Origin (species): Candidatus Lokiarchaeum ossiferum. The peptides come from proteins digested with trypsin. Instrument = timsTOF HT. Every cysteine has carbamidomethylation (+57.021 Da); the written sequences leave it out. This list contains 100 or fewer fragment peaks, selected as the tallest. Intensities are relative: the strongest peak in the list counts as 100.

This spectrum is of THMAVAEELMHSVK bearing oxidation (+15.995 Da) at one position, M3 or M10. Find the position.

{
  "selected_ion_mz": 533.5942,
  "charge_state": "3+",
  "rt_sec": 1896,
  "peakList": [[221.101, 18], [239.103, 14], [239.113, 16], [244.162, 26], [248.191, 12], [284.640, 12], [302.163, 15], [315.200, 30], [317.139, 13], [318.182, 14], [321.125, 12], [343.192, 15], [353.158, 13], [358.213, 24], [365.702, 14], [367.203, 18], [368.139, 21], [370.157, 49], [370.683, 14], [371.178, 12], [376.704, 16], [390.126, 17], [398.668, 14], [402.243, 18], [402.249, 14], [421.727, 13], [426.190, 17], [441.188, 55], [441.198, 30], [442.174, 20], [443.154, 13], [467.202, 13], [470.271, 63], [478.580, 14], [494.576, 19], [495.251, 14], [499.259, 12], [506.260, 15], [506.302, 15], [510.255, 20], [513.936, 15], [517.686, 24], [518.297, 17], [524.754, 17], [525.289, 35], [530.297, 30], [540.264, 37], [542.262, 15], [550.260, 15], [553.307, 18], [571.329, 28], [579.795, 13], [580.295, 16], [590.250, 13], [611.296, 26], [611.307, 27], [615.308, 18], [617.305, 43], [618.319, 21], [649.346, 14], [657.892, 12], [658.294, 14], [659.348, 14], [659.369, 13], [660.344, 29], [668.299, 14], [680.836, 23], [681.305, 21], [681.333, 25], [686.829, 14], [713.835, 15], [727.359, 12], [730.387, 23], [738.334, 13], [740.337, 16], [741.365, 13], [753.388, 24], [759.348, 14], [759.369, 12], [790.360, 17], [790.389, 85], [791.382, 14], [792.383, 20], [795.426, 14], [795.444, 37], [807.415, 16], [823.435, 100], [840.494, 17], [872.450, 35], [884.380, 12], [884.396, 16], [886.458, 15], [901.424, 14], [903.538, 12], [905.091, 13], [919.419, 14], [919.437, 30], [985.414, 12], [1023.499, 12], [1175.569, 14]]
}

M10, not M3, is consistent with b3 at 370.157, b4 at 441.188 and y5 at 617.305. Position of the modification: M10. Written out: THMAVAEELM[+15.9949]HSVK.

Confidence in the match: firm
Ion assignments: 221.101 = b4++ | 239.113 = b2 | 315.200 = y3-H2O | 365.702 = y6++ | 370.157 = b3 | 426.190 = b8-H2O++ | 441.188 = b4 | 470.271 = y4 | 540.264 = b5 | 553.307 = y5-CH4SO | 579.795 = y10++ | 580.295 = y10++ iso1 | 611.296 = b6 | 615.308 = y11++ | 617.305 = y5 | 668.299 = b12-H2O++ | 680.836 = y12++ | 681.333 = y12++ iso1 | 730.387 = y6 | 740.337 = b7